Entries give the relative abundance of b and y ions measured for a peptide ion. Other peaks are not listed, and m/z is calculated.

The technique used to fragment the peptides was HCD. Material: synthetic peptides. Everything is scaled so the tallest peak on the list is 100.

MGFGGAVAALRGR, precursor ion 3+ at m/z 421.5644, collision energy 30
175.119 4 y(1)
189.069 8 b(2)
232.140 2 y(2)
322.204 2 y(6) 2+
336.138 1 b(3)
371.738 4 y(7) 2+
407.256 3 y(8) 2+
435.767 15 y(9) 2+
464.278 64 y(10) 2+
537.812 33 y(11) 2+
566.323 100 y(12) 2+
572.363 2 y(5)
643.400 5 y(6)
742.468 2 y(7)
927.548 1 y(10)

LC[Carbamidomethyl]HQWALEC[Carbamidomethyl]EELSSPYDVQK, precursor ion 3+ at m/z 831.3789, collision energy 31
147.113 15 y(1)
275.171 22 y(2)
374.240 21 y(3)
375.195 11 y(6) 2+
398.682 6 b(6) 2+
411.181 11 b(3)
489.267 23 y(4)
519.745 10 b(8) 2+
539.240 25 b(4)
599.760 5 b(9) 2+
652.330 14 y(5)
664.282 5 b(10) 2+
725.319 25 b(5)
728.803 11 b(11) 2+
749.383 93 y(6)
796.356 65 b(6)
836.415 63 y(7)
909.440 41 b(7)
923.447 100 y(8)
1036.531 34 y(9)
1038.483 45 b(8)
1165.573 20 y(10)
1198.513 6 b(9)
1294.616 6 y(11)
1327.556 11 b(10)
1456.598 14 b(11)

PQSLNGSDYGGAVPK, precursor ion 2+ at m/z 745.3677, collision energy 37
147.113 18 y(1)
226.119 47 b(2)
244.166 100 y(2)
313.151 30 b(3)
343.234 7 y(3)
426.235 5 b(4)
471.293 2 y(5)
528.314 6 y(6)
540.278 6 b(5)
597.299 1 b(6)
691.377 6 y(7)
799.358 11 b(8)
806.404 3 y(8)
893.436 3 y(9)
950.458 7 y(10)
962.421 1 b(9)
1064.501 8 y(11)
1076.464 3 b(11)
1147.501 3 b(12)
1177.585 4 y(12)
1264.617 8 y(13)

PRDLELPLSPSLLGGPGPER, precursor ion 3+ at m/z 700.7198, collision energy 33
175.119 9 y(1)
278.148 4 y(5) 2+
306.161 1 b(5) 2+
306.659 1 y(6) 2+
362.703 6 b(6) 2+
411.229 24 b(7) 2+
458.236 3 y(4)
467.771 4 b(8) 2+
482.272 3 b(4)
511.287 8 b(9) 2+
540.296 15 y(11) 2+
555.289 20 y(5)
559.814 1 b(10) 2+
583.812 2 y(12) 2+
603.330 6 b(11) 2+
611.315 20 b(5)
612.310 32 y(6)
659.872 3 b(12) 2+
669.331 100 y(7)
724.399 52 b(6)
782.416 43 y(8)
821.452 4 b(7)
895.500 15 y(9)
934.536 22 b(8)
982.532 17 y(10)
1002.050 3 y(19) 2+
1021.568 27 b(9)
1079.584 38 y(11)
1166.616 12 y(12)
1205.652 5 b(11)
1279.700 2 y(13)
1318.737 1 b(12)

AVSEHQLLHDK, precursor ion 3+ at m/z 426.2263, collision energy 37
147.113 43 y(1)
171.113 39 b(2)
258.145 2 b(3)
262.140 97 y(2)
399.199 100 y(3)
445.746 58 y(7) 2+
510.267 3 y(8) 2+
512.283 35 y(4)
553.783 19 y(9) 2+
603.317 4 y(10) 2+
625.367 34 y(5)
652.305 2 b(6)
753.425 23 y(6)
890.484 14 y(7)
1019.527 1 y(8)
1106.559 1 y(9)

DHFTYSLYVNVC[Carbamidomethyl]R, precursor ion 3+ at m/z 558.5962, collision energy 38
175.119 29 y(1)
253.093 50 b(2)
335.150 17 y(2)
400.162 39 b(3)
434.218 21 y(3)
501.209 24 b(4)
548.261 100 y(4)
647.329 63 y(5)
664.273 10 b(5)
751.305 19 b(6)
810.393 37 y(6)
864.389 10 b(7)
923.477 3 y(7)
1027.452 3 b(8)

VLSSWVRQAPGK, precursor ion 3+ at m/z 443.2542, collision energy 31
147.113 12 y(1)
204.134 7 y(2)
213.160 12 b(2)
301.187 42 y(3)
372.224 4 y(4)
378.230 2 y(7) 2+
471.269 18 y(8) 2+
478.769 9 b(8) 2+
500.283 2 y(5)
514.785 18 y(9) 2+
558.301 100 y(10) 2+
614.844 35 y(11) 2+
656.384 11 y(6)
755.452 11 y(7)
941.532 11 y(8)
956.531 2 b(8)
1028.564 4 y(9)
1115.596 2 y(10)

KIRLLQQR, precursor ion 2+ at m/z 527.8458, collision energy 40
175.119 100 y(1)
242.186 4 b(2)
303.178 4 y(2)
376.761 3 b(6) 2+
398.287 7 b(3)
407.256 7 y(6) 2+
431.236 6 y(3)
463.798 6 y(7) 2+
544.320 12 y(4)
624.456 5 b(5)
657.404 25 y(5)
752.514 11 b(6)
813.505 6 y(6)
880.573 9 b(7)